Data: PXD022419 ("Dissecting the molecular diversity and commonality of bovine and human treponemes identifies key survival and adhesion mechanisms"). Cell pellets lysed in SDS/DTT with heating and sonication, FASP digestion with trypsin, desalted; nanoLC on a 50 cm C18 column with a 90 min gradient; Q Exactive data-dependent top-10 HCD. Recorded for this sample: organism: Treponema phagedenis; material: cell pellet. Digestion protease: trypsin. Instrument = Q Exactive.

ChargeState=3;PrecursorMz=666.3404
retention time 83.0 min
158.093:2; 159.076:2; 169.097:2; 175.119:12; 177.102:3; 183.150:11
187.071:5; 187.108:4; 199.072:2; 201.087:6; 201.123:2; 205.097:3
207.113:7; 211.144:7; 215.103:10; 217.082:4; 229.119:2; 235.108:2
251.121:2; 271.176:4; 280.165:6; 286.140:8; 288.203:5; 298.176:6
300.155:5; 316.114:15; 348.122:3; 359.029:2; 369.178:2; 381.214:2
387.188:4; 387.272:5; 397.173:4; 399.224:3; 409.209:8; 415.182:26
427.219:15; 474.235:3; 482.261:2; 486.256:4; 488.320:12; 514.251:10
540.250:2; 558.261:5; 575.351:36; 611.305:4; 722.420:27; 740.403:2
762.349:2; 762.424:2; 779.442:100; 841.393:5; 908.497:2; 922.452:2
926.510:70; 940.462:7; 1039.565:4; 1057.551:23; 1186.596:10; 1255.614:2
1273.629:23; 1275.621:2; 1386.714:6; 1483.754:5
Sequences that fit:
- VDAEVPLSEMFGFSTVLR	99%
Modified residues: none; Mass error: +0.9 ppm; Intensity explained: 92%; Cleavages seen: 16 of 17; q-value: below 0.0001; Source protein: Elongation factor G (fusA, A0A0B7GY56); Neutral mass: 1995.999 Da; Order not shown by the fragments: V1-D2
Annotated peaks: 175.119 [y(1)] | 288.203 [y(2)] | 387.272 [y(3)] | 488.320 [y(4)] | 575.351 [y(5)] | 722.420 [y(6)] | 779.442 [y(7)] | 926.510 [y(8)] | 1057.551 [y(9)] | 1186.596 [y(10)] | 1273.629 [y(11)] | 1386.714 [y(12)] | 1483.754 [y(13)] | 215.103 [b(2)] | 286.140 [b(3)] | 415.182 [b(4)] | 514.251 [b(5)] | 611.305 [b(6)] | 940.462 [b(9)] | 158.093 [y(1)-NH3] | 271.176 [y(2)-NH3] | 908.497 [y(8)-H2O] | 1255.614 [y(11)-H2O] | 397.173 [b(4)-H2O] | 922.452 [b(9)-H2O] | 187.108 [a(2)] | 387.188 [a(4)] | 486.256 [a(5)] | 159.076 [int. DA-CO] | 177.102 [int. FG-CO] | 183.150 [int. PL-CO] | 187.071 [int. DA] | 199.072 [int. SE-H2O] | 201.087 [int. AE] | 201.123 [int. LS] | 205.097 [int. FG] | 207.113 [int. FS-CO] | 211.144 [int. PL] | 217.082 [int. SE] | 229.119 [int. EV] | 235.108 [int. FS] | 280.165 [int. PLS-H2O] | 298.176 [int. PLS] | 300.155 [int. AEV] | 316.114 [int. DAE] | 348.122 [int. SEM] | 427.219 [int. PLSE] | 558.261 [int. PLSEM]